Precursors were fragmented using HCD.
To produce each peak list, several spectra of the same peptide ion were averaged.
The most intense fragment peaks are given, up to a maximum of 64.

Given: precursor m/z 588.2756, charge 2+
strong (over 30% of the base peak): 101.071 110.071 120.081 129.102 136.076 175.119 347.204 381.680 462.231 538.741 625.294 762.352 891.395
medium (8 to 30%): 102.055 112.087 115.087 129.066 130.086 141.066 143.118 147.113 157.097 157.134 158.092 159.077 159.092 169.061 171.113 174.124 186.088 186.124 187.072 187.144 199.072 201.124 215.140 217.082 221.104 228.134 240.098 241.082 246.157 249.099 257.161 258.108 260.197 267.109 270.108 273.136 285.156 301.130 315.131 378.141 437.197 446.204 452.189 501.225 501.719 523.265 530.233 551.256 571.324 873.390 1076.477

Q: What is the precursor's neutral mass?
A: M = (m/z − 1.00728) × 2 = 1174.537 Da.

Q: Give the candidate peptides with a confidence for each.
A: VGQEHYDTAR
Reliability: near certain, 99%

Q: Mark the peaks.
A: y1 (175.119) | y2 (246.157) | y3 (347.204) | y4 (462.231) | y5 (625.294) | y6 (762.352) | y6++ (381.680) | y7 (891.395) | y7++ (446.204) | y9 (1076.477) | y9++ (538.741) | b2 (157.097) | b3 (285.156) | b5 (551.256) | b9++ (501.225) | y1-NH3 (158.092) | y7-H2O (873.390) | y7-H2O++ (437.197) | y8-NH3++ (501.719) | y9-NH3++ (530.233) | a2 (129.102) | a3 (257.161) | a5 (523.265) | GQ internal (186.088) | DT-H2O internal (199.072) | DT internal (217.082) | QE-H2O internal (240.098) | EH-H2O internal (249.099) | QE internal (258.108) | EH internal (267.109) | HY-CO internal (273.136) | HY internal (301.130) | GQE internal (315.131) | GQEH internal (452.189) | Q immonium (101.071) | E immonium (102.055) | H immonium (110.071) | R-NH3 immonium (112.087) | Y immonium (136.076)